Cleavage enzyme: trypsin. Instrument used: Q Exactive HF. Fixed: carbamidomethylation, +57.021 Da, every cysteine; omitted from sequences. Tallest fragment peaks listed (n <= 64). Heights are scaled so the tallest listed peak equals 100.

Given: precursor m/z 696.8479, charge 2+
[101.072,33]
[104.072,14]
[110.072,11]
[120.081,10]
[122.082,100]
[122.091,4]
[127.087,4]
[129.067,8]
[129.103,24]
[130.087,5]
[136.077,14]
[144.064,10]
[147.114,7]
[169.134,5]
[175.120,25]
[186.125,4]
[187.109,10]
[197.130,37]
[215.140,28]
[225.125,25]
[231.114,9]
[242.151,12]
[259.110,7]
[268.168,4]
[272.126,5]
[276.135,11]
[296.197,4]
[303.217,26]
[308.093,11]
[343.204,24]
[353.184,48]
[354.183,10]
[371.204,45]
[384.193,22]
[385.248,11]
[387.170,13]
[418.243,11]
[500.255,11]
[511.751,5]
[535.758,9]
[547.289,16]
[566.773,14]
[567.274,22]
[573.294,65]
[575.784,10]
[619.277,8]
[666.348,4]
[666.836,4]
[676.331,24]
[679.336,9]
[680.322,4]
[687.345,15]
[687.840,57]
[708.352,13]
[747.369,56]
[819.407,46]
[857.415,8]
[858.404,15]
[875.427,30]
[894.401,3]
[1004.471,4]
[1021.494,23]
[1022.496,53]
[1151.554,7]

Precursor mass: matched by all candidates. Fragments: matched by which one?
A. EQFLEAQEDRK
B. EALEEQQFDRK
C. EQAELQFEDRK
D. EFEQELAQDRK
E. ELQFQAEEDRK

Candidate E. b and y ions with a match: 5 for A, 3 for B, 4 for C, 3 for D and 10 for E.

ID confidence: very strong
Interpreted peaks: 147.114: y1; 303.217: y2; 418.243: y3; 547.289: y4; 676.331: y5; 747.369: y6; 875.427: y7; 1022.496: y8; 511.751: y8^2+; 575.784: y9^2+; 129.103: y1-H2O; 130.087: y1-NH3; 857.415: y7-H2O; 858.404: y7-NH3; 1004.471: y8-H2O; 566.773: y9-H2O^2+; 567.274: y9-NH3^2+; 225.125: b2-H2O; 353.184: b3-H2O; 500.255: b4-H2O; 215.140: a2; 343.204: a3; 687.840: p-H2O^2+; 242.151: LQ internal; 276.135: QF internal; 101.072: Imm-Q; 120.081: Imm-F
Likely also present: RVDYVADGHGFR, 2+, precursor 696.35. Ions: 175.120: y1; 371.204: b3; 573.294: y5; 819.407: b7; 1021.494: y9